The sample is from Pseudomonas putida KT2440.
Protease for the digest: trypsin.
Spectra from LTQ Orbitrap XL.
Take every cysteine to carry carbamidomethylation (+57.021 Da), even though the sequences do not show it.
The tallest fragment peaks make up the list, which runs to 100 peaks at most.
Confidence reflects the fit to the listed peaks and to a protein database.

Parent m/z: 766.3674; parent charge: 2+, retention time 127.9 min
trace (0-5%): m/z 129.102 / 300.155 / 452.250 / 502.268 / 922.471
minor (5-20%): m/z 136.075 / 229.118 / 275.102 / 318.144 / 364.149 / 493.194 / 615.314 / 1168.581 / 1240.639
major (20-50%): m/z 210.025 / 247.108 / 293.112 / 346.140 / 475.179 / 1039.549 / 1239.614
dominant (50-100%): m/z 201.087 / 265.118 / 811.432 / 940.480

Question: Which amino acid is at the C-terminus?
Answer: Lysine (K)

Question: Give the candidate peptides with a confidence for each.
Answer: EYAEVEPVYAAYK [99%]

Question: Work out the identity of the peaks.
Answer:
* 452.250 = y4
* 615.314 = y5
* 811.432 = y7
* 940.480 = y8
* 1039.549 = y9
* 1168.581 = y10
* 1239.614 = y11
* 293.112 = b2
* 364.149 = b3
* 493.194 = b4
* 129.102 = y1-H2O
* 922.471 = y8-H2O
* 275.102 = b2-H2O
* 346.140 = b3-H2O
* 475.179 = b4-H2O
* 265.118 = a2
* 201.087 = internal-AE
* 229.118 = internal-EV
* 300.155 = internal-AEV
* 502.268 = internal-PVYAA
* 136.075 = imm(Y)

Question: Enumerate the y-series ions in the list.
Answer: y4, y5, y7, y8, y9, y10 and y11.

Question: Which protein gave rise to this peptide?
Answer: Peptide chain release factor 1 (prfA, Q88PW5), residues 41 to 53.

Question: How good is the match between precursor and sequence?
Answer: Error -2.6 ppm vs. calculated m/z 766.3694.